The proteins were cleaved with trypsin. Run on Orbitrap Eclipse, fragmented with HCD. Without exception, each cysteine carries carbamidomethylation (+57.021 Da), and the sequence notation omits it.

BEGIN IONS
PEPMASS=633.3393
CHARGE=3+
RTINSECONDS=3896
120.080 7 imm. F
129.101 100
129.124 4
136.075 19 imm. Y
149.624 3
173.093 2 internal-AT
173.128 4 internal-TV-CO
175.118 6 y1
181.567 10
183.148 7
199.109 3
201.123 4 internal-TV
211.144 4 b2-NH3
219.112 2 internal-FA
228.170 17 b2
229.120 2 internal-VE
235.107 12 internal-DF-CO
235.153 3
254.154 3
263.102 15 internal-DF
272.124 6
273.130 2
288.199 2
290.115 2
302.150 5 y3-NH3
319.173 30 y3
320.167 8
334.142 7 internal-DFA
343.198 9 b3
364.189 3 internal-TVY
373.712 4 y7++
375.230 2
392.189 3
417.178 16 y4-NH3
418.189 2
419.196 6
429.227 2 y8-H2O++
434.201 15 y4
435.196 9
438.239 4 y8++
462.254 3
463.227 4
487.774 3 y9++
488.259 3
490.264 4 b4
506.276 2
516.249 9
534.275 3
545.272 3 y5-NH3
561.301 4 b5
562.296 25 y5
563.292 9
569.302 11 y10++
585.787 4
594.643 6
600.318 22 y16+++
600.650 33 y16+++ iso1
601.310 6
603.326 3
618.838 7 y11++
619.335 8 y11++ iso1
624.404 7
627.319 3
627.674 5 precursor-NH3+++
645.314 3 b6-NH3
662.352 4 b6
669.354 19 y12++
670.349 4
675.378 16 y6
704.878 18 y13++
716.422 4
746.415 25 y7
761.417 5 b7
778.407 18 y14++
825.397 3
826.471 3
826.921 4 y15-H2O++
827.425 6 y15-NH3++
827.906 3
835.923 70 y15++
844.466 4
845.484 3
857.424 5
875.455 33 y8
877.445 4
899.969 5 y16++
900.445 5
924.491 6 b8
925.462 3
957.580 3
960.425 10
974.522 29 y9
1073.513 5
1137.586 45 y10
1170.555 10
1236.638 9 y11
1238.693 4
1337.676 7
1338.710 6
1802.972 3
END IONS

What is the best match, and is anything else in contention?
VKDFATVYVEAIKDSGR - 99%